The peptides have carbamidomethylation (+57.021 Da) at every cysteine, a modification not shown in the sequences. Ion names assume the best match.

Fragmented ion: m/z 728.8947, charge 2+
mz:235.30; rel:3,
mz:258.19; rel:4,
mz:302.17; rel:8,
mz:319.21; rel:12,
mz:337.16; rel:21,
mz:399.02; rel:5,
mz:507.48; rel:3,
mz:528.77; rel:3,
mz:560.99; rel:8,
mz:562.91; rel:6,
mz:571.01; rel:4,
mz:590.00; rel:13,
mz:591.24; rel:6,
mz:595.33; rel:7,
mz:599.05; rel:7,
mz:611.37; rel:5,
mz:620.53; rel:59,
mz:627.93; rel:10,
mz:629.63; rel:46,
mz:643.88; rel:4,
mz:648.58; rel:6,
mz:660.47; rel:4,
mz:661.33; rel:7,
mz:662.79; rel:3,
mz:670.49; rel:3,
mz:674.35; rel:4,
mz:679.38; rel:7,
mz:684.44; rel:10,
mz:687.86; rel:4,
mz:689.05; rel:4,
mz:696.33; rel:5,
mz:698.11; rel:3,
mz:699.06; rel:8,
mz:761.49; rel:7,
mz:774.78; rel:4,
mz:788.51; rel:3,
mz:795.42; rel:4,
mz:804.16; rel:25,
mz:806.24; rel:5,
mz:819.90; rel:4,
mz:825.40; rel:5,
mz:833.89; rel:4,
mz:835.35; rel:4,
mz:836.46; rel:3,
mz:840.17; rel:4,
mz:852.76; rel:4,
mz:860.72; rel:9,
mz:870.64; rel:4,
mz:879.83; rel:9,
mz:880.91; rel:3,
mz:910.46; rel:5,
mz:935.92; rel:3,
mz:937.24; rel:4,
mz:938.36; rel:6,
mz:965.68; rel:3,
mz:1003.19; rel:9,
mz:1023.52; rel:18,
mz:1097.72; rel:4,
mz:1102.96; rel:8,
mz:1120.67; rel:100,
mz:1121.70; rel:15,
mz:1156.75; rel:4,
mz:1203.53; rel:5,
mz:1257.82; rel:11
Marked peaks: {"y7+": 761.49, "y8+ +V": 860.72, "y9+ +Y": 1023.52, "y10+ +P": 1120.67, "y10++": 560.99, "y11+ +H": 1257.82, "y11++": 629.63, "b3+ +AQH": 337.16, "b6+ +PYV": 696.33, "b8+ +LT": 910.46, "y11-H2O++": 620.53, "y12-H2O++": 684.44, "b3-H2O+": 319.21, "b6-NH3+": 679.38, "y10+ isotope": 1121.70}
Match: AQHPYVLTADTLK (very strong)
Matched intensity: 55%
Protein match: Collagen alpha-3(VI) chain (COL6A3, E1BB91)
Position in protein: 1918-1930
Taxon: Bos taurus
Observed mass: 1455.775 Da
Residues whose order the peaks leave open: A1-Q2, L7-T8, A9-K13

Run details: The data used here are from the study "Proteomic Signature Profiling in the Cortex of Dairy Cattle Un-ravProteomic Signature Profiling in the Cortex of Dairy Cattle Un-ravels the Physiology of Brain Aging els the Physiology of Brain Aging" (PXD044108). The sample was taken from Bos taurus. Conditions of this sample: material: brain cortex; health: healthy; treatment: aged (16-24 years). Digestion of the proteins employed trypsin. MS2 spectra: CID, acquired on LTQ Orbitrap. Fragments were measured at unit resolution, so match them within 0.5 m/z.